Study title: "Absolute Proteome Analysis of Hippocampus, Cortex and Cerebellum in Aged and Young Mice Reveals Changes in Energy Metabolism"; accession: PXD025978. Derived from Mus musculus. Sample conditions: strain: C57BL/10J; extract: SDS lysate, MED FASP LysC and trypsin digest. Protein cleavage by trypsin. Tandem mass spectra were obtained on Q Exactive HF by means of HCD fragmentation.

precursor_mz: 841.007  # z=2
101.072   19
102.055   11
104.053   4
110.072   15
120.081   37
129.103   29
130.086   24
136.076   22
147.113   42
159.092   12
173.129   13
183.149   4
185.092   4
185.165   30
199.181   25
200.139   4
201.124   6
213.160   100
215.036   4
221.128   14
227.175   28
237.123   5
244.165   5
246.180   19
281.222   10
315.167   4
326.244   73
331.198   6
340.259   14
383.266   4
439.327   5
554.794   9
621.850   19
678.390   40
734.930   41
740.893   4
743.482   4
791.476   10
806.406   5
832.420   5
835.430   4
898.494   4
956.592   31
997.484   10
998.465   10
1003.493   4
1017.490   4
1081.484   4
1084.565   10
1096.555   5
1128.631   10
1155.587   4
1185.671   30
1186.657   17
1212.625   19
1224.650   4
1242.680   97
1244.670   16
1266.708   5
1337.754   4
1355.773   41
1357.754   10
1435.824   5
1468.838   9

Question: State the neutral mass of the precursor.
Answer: By the relation M = (m/z − 1.00728) × 2, M is 1679.999 Da.

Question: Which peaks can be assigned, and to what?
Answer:
b2: 213.160
y13: 1242.680
b3: 326.244
y1: 147.113
y15(2+): 734.930
y14: 1355.773
y14(2+): 678.390
y9: 956.592
a2: 185.165
y12: 1185.671
y1-H2O: 129.103
internal-LI: 227.175
internal-LI-CO: 199.181
y1-NH3: 130.086
y13(2+): 621.850
y2: 246.180
internal-LII: 340.259
immonium E: 102.055
y11: 1128.631
y16(2+): 791.476
y15: 1468.838
b15: 1435.824
b4: 439.327
y13-H2O: 1224.650
y6: 743.482
y14-H2O: 1337.754

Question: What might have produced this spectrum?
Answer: VLIIGGGDGGVLREVVK, probability 0.99

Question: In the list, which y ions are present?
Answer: y1, y2, y6, y9, y11, y12, y13, y14, y15 and y16.